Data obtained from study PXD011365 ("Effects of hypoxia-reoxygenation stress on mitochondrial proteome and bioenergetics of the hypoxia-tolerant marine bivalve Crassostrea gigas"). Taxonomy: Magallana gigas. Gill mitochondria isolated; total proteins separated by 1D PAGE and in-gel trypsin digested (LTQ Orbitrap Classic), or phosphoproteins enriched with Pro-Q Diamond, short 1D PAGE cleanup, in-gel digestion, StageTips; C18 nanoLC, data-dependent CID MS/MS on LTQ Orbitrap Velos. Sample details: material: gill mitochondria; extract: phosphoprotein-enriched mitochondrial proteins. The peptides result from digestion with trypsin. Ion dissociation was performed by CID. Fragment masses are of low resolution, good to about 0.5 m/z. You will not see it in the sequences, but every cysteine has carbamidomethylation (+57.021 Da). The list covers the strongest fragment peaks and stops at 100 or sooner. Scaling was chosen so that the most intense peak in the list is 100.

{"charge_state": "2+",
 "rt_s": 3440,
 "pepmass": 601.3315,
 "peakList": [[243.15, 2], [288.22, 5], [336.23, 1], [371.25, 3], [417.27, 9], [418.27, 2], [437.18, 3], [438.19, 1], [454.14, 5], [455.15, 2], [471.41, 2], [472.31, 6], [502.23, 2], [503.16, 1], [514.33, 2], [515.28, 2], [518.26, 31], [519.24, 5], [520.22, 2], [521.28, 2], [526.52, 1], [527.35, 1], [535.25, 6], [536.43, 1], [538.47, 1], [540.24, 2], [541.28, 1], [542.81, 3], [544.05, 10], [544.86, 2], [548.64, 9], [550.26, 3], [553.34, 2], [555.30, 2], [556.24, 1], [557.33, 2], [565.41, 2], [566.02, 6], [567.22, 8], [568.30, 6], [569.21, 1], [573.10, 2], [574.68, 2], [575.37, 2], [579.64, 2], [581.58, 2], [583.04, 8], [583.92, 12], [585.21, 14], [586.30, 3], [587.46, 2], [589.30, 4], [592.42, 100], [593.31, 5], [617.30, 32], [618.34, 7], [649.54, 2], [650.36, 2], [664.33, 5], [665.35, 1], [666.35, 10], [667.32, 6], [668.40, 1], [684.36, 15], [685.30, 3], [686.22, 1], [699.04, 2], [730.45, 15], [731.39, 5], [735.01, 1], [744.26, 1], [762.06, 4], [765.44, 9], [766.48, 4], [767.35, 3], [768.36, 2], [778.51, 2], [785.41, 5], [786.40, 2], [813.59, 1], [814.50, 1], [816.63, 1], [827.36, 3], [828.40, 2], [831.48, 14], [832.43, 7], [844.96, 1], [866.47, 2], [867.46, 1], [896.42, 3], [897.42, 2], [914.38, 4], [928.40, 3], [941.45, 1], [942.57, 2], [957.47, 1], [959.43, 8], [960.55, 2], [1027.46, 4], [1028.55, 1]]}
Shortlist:
1. GGQQTLVTELR (0.99)
Calculated monoisotopic mass: 1200.6463 Da | Order not shown by the fragments: G1-Q3
Matched peaks:
m/z 243.15: b3
m/z 288.22: y2
m/z 371.25: b4
m/z 417.27: y3
m/z 418.27: y3 isotope
m/z 454.14: b5-H2O
m/z 472.31: b5
m/z 518.26: y4
m/z 519.24: y4 isotope
m/z 557.33: a6
m/z 567.22: b6-H2O
m/z 585.21: b6
m/z 586.30: b6 isotope
m/z 592.42: prec-H2O^2+
m/z 617.30: y5
m/z 618.34: y5 isotope
m/z 666.35: b7-H2O
m/z 684.36: b7
m/z 685.30: b7 isotope
m/z 730.45: y6
m/z 731.39: y6 isotope
m/z 785.41: b8
m/z 786.40: b8 isotope
m/z 831.48: y7
m/z 832.43: y7 isotope
m/z 896.42: b9-H2O
m/z 914.38: b9
m/z 1027.46: b10
m/z 1028.55: b10 isotope